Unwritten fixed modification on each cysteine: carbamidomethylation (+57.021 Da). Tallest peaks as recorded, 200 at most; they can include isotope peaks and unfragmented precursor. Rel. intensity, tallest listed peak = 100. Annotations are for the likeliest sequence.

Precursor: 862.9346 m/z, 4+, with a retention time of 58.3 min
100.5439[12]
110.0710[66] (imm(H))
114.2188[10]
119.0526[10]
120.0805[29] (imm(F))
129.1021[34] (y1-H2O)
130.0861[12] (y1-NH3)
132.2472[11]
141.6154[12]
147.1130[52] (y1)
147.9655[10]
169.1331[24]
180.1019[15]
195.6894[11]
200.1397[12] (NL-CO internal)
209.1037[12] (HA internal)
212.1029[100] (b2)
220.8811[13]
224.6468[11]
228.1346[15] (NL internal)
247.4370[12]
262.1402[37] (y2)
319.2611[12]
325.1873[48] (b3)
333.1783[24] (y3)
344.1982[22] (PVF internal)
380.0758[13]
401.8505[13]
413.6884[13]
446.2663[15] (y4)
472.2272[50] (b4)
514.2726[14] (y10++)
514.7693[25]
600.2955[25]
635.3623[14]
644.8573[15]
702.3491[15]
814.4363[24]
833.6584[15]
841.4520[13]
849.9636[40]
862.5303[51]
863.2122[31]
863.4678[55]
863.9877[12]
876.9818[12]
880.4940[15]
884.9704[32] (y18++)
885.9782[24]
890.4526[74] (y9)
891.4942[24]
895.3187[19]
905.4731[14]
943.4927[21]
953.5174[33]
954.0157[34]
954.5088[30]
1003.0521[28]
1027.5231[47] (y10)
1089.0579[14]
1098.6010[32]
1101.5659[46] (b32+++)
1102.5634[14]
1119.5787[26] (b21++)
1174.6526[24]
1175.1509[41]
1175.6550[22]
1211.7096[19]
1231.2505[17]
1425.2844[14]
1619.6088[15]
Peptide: PNLM(+15.99)QTLEGTPVFVHAGPFANIAHGNSSVLADK
Confidence: strong, 90%
Runners-up: n/a
Mods: oxidation on M4
Calculated mass: 3447.7245 Da
Protein match: Monofunctional C1-tetrahydrofolate synthase, mitochondrial (MTHFD1L, Q6UB35)
Order not fixed by the main ion series: P1-N2, Q5-H15, A16-N21, I22-A23, G25-V29

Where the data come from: Sample origin: Homo sapiens. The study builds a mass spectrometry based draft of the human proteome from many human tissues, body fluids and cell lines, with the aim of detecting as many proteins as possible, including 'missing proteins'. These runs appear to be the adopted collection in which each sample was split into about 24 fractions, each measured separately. Proteolysis: trypsin. The experiment used HCD for fragmentation.